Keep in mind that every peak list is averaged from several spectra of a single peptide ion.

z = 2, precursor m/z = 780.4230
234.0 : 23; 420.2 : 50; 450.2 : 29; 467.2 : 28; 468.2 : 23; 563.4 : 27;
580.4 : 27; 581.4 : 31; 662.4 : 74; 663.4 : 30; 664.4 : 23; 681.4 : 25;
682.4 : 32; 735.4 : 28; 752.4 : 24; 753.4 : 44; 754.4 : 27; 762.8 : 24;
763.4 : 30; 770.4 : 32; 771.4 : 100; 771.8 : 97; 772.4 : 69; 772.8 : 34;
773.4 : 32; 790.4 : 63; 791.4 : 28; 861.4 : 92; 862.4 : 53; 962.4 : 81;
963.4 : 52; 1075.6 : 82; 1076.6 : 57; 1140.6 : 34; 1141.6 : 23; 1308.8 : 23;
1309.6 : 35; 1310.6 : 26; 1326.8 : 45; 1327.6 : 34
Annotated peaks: y2 234.0, y4 420.2, y6 662.4, y7 790.4, y8 861.4, y9 962.4, y10 1075.6, b8 770.4, b11 1140.6, b13 1326.8, b5-H2O 467.2, b6-H2O 580.4, b6-NH3 581.4, b7-H2O 681.4, b7-NH3 682.4, b8-H2O 752.4, b8-NH3 753.4, b13-H2O 1308.8, precursor-H2O 2+ 771.4, y6 isotope 663.4, b8-NH3 isotope 754.4, y7 isotope 791.4, y8 isotope 862.4, y9 isotope 963.4, y10 isotope 1076.6, b11 isotope 1141.6
Candidates:
  GNLTVLTAQNQSVSK (prob. 99%)
PTMs: none
Molecular formula: C65H114N20O24
Intensity explained: 70%
Bond coverage: 7 of 14
From protein: 4-hydroxyphenylpyruvate dioxygenase (hpd, Q6TGZ5)
Location: 380-394
Order not shown by the fragments: G1-V5, N10-Q11, S12-V13, S14-K15

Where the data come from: Taxonomy: Danio rerio. Note that fragmentation was by CID. Fragment tolerance: 0.5 m/z.